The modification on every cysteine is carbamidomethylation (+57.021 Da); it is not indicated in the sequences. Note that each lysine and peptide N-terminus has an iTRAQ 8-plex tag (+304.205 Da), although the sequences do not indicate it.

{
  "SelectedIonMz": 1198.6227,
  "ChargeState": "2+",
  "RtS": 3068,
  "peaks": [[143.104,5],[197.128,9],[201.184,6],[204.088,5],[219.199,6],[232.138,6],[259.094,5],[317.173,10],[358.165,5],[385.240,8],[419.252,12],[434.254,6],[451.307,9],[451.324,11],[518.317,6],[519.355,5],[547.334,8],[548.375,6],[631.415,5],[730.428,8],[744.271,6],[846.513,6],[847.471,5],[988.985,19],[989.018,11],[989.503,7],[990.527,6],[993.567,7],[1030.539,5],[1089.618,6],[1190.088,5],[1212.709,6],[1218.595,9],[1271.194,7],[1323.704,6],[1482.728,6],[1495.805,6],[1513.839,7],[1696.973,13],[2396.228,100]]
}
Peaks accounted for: y2 at 232.138, b1 at 434.254, precursor-NH3²⁺ at 1190.088, precursor at 2396.228
Proposed sequence: EAGYLTVGVVTYPFSFEGR - 60%; or NVLAESRMMIPDFHK - 15%; or something unlisted - 25%
More than one sequence is compatible with the scan.
Likely co-fragmented peptide: NVLTNFWGMDFTTDK (2+, m/z 1199.12): y1 at 451.324, b2 at 518.317, b3 at 631.415, b6 at 993.567, y6 at 1030.539, y8 at 1218.595, b10 at 1482.728

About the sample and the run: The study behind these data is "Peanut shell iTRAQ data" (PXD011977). Sampled organism(s): Arachis hypogaea. The sample: run type: fraction series; material: shell; extract: high-pH reversed-phase peptide fraction; itraq channels: mixed treatment conditions. Proteins were subjected to digestion with trypsin. The measurements were made on TripleTOF 5600.